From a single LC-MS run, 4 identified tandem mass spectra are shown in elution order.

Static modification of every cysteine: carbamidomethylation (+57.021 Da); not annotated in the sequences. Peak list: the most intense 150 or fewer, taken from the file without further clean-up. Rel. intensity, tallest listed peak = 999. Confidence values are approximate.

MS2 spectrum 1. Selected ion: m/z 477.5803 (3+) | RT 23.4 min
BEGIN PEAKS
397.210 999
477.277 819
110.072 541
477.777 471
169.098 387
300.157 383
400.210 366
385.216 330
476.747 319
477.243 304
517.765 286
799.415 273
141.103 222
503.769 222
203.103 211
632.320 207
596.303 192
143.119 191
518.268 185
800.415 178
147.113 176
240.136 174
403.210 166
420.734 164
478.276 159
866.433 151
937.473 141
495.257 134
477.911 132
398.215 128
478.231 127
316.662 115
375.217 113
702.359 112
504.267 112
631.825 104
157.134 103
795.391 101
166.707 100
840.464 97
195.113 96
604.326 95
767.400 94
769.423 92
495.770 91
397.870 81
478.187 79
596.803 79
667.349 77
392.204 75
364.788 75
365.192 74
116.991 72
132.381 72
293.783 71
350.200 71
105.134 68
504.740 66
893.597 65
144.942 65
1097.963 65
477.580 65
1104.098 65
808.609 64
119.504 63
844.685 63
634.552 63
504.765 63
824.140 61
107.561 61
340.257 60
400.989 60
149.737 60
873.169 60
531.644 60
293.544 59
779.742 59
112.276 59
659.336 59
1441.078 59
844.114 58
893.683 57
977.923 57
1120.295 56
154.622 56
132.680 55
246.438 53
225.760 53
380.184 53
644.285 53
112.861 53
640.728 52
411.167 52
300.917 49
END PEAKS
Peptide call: PAAPSAHPPAHPPPS
Confidence: very strong, 99%
Alternative assignments: none close
Elemental formula: C65H95N19O18 | Mass error: +6.2 ppm | Matched intensity: 45% | Backbone bonds with an ion: 9 of 14 | Order taken from the database: P4-A6, P9-H11, P14-S15
Ions assigned:
203.10  y2
300.16  y3
397.21  y4
702.36  y7
799.42  y8
400.21  y8^2
596.30  y12^2
397.87  y12^3
631.83  y13^2
667.35  y14^2
169.10  b2
240.14  b3
495.26  b6
632.32  b7
316.66  b7^2
365.19  b8^2
517.77  b11^2
141.10  a2
604.33  a7
477.58  prec^3
195.11  internal-PP
403.21  internal-AHPP
110.07  immonium H
398.22  y4+i
518.27  b11^2+i
596.80  y12^2+i
800.42  y8+i

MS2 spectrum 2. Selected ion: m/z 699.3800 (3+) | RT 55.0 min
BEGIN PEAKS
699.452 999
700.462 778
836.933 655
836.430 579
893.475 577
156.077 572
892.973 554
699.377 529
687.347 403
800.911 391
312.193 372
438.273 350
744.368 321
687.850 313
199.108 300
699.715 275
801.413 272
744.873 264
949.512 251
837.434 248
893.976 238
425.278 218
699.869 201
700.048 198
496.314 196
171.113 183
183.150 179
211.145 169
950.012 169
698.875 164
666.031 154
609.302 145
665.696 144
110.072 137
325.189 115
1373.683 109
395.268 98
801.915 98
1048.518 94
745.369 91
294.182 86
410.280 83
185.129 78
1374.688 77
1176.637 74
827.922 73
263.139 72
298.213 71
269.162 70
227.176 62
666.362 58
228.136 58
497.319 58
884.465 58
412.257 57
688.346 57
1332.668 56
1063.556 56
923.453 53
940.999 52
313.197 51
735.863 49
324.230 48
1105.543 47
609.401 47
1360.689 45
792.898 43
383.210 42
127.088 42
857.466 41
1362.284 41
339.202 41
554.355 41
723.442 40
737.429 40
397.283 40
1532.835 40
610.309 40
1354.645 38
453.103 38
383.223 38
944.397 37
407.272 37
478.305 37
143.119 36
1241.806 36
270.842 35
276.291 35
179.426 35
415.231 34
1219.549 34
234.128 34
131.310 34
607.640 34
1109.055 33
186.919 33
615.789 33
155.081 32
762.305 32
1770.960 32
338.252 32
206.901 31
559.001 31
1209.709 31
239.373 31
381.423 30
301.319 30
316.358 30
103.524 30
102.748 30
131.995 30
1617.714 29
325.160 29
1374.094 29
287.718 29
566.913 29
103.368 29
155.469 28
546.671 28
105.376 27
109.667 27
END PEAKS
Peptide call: TPILAINPIDRPGEPENLH
Confidence: very strong, 99%
Alternative assignments: none close
Elemental formula: C93H150N26O29 | Mass error: +5.7 ppm | Matched intensity: 73% | Backbone bonds with an ion: 12 of 18 | Order taken from the database: P8-D10, R11-E14, P15-E16
Ions assigned:
156.08  y1
269.16  y2
383.21  y3
609.30  y5
1048.52  y9
1373.68  y12
687.35  y12^2
744.37  y13^2
800.91  y14^2
836.43  y15^2
892.97  y16^2
949.51  y17^2
665.70  y18^3
199.11  b2
312.19  b3
425.28  b4
496.31  b5
609.40  b6
723.44  b7
857.47  b16^2
735.86  y13-NH3^2
827.92  y15-NH3^2
884.47  y16-NH3^2
941.00  y17-NH3^2
294.18  b3-H2O
478.31  b5-H2O
171.11  a2
397.28  a4
699.38  prec^3
127.09  internal-PG-CO
155.08  internal-PG
183.15  internal-PI-CO
185.13  internal-LA
211.15  internal-PI
227.18  internal-IL
228.14  internal-IN
298.21  internal-ILA
324.23  internal-PIL
325.19  internal-INP
395.27  internal-PILA
412.26  internal-LAIN
438.27  internal-INPI
110.07  immonium H
313.20  b3+i
497.32  b5+i
610.31  y5+i
666.03  y18^3+i
666.36  y18^3+2i
687.85  y12^2+i
688.35  y12^2+2i
699.72  prec^3+i
700.05  prec^3+2i
744.87  y13^2+i
745.37  y13^2+2i
801.41  y14^2+i
801.92  y14^2+2i
836.93  y15^2+i
837.43  y15^2+2i
893.48  y16^2+i
893.98  y16^2+2i
950.01  y17^2+i
1374.69  y12+i

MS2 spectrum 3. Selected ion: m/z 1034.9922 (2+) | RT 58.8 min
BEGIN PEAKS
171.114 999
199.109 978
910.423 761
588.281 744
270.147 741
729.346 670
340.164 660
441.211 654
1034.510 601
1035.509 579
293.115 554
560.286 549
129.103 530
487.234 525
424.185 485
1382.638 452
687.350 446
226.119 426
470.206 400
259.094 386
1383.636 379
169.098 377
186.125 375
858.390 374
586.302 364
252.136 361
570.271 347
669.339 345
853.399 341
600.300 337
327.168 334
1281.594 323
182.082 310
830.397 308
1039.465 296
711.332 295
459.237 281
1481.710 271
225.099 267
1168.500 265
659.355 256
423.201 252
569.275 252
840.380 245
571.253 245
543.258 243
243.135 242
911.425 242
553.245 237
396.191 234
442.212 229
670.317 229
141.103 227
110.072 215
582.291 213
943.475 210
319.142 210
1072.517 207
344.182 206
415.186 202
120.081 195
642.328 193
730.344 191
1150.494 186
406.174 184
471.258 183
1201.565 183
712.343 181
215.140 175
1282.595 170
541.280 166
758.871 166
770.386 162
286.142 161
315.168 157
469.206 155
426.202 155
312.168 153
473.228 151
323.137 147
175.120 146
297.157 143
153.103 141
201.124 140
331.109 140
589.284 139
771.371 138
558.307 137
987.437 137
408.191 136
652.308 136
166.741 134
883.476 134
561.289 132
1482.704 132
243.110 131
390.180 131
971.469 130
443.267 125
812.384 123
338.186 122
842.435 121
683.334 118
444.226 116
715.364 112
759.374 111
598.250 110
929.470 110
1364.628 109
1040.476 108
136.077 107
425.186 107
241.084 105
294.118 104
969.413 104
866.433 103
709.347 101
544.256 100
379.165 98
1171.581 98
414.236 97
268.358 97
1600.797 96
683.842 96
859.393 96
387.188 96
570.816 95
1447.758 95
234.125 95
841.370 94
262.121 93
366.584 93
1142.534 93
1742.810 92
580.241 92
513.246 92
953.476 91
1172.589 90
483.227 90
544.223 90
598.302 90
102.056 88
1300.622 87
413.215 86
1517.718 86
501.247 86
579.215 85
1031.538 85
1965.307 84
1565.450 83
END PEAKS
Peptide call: TPAGNFVTLEEGKGDLEEY
Confidence: very strong, 99%
Alternative assignments: none close
Elemental formula: C91H137N21O34 | Mass error: +3.0 ppm | Matched intensity: 60% | Backbone bonds with an ion: 13 of 18 | Order taken from the database: T1-P2, K13-D15, L16-E18
Ions assigned:
182.08  y1
853.40  y7
910.42  y8
1039.47  y9
1168.50  y10
1281.59  y11
1382.64  y12
1481.71  y13
1742.81  y15
199.11  b2
270.15  b3
327.17  b4
441.21  b5
588.28  b6
687.35  b7
758.87  b15^2
293.12  y2-H2O
1150.49  y10-H2O
1364.63  y12-H2O
252.14  b3-H2O
423.20  b5-H2O
424.19  b5-NH3
570.27  b6-H2O
571.25  b6-NH3
669.34  b7-H2O
670.32  b7-NH3
770.39  b8-H2O
771.37  b8-NH3
883.48  b9-H2O
1142.53  b11-NH3
171.11  a2
413.22  a5
560.29  a6
659.36  a7
141.10  internal-PA-CO
169.10  internal-PA
186.13  internal-GK
201.12  internal-VT
215.14  internal-TL
226.12  internal-PAG
234.13  internal-NF-CO
241.08  internal-EE-H2O
243.11  internal-AGN
243.14  internal-LE
259.09  internal-EE
262.12  internal-NF
286.14  internal-GDL
297.16  internal-EGK-H2O
315.17  internal-EGK
319.14  internal-GNF
340.16  internal-PAGN
344.18  internal-TLE
390.18  internal-AGNF
414.24  internal-KGDL
415.19  internal-GDLE
473.23  internal-TLEE
487.23  internal-PAGNF
586.30  internal-PAGNFV
102.06  immonium E
120.08  immonium F
136.08  immonium Y
294.12  y2-H2O+i
425.19  b5-NH3+i
442.21  b5+i
561.29  a6+i
589.28  b6+i
759.37  b15^2+i
911.43  y8+i
1040.48  y9+i
1282.60  y11+i
1383.64  y12+i
1482.70  y13+i

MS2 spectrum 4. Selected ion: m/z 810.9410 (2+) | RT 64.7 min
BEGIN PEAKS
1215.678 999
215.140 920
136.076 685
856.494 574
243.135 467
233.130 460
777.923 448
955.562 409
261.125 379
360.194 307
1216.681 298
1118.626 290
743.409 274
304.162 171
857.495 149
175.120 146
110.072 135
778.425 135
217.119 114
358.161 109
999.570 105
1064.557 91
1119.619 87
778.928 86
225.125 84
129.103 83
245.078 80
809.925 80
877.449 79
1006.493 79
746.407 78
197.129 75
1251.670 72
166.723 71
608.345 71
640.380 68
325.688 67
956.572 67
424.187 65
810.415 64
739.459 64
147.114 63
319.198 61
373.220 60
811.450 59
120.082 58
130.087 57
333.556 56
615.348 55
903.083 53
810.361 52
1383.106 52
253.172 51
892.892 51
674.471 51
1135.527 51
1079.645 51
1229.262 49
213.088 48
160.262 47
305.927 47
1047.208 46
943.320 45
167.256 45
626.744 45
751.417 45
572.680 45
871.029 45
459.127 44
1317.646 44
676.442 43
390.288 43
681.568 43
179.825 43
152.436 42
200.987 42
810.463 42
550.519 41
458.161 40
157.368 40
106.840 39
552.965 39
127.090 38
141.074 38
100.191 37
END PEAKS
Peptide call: EIYPYVIQELRPT
Confidence: very strong, 99%
Alternative assignments: none close
Elemental formula: C76H117N17O22 | Mass error: +7.1 ppm | Matched intensity: 61% | Backbone bonds with an ion: 10 of 12 | Order taken from the database: E1-I2, E9-L10
Ions assigned:
217.12  y2
373.22  y3
615.35  y5
743.41  y6
856.49  y7
955.56  y8
1118.63  y9
1215.68  y10
608.35  y10^2
243.14  b2
751.42  b12^2
225.13  b2-H2O
215.14  a2
233.13  internal-YP-CO
261.13  internal-YP
360.19  internal-PYV
424.19  internal-YPY
136.08  immonium Y
857.50  y7+i
956.57  y8+i
1216.68  y10+i

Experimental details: Organism(s): Homo sapiens. Conditions of this sample: clinical group: histologically normal; time: adult; material: heart; extract: basic reversed-phase peptide fractionation; method: basic reversed-phase fractionation, LTQ Orbitrap Velos; fraction: 22. Fragmentation mode: HCD.